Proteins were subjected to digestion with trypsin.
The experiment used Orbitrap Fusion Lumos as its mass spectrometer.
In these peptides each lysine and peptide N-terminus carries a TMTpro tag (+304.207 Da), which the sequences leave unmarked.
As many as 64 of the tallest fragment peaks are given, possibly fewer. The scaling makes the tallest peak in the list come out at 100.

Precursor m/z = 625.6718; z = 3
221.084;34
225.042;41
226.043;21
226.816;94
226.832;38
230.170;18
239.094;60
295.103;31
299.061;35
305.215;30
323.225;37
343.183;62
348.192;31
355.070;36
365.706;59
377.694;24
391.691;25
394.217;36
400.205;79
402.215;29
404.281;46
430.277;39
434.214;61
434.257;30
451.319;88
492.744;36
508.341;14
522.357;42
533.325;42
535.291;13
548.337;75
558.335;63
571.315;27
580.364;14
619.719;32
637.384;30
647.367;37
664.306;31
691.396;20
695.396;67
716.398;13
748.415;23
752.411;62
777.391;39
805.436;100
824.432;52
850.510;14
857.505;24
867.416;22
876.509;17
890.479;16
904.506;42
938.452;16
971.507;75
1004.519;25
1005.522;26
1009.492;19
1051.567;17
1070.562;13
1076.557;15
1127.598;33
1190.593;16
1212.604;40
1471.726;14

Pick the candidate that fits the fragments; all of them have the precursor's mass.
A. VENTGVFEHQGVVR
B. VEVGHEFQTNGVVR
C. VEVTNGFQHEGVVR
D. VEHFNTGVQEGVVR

A

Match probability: 99%
Fragment annotation:
- 430.28: y4
- 558.34: y5 +Q
- 695.40: y6 +H
- 824.43: y7 +E
- 971.51: y8 +F
- 1070.56: y9 +V
- 1127.60: y10 +G
- 1471.73: y13 +ENT
- 404.28: b1 +V
- 533.33: b2 +E
- 647.37: b3 +N
- 748.42: b4 +T
- 805.44: b5 +G
- 904.51: b6 +V
- 1051.57: b7 +F
- 876.51: a6
- 305.22: tag ion
Likely co-fragmented peptide: SGVM[Oxidation]DGAALDDAK (3+), giving y1 451.32, y2 522.36, b3 548.34, y3 637.38, y4 752.41, b6 867.42, b7 938.45, b8 1009.49